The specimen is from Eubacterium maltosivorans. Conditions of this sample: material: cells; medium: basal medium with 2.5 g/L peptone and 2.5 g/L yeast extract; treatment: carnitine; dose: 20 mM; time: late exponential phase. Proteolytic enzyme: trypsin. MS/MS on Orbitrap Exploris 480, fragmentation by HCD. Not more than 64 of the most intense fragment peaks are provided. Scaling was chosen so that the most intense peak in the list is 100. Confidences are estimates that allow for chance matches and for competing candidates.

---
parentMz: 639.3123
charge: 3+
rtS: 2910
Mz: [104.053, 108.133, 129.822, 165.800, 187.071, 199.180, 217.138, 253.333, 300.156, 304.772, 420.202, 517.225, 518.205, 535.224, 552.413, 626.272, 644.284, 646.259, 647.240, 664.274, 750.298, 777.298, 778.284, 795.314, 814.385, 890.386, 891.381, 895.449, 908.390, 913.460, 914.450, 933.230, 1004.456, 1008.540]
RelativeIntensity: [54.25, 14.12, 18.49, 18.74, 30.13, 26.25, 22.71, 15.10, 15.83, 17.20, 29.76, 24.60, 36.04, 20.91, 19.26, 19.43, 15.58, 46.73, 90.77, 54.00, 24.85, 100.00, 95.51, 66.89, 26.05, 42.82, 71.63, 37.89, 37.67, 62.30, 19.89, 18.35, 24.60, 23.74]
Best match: none found
Neutral mass: 1914.915 Da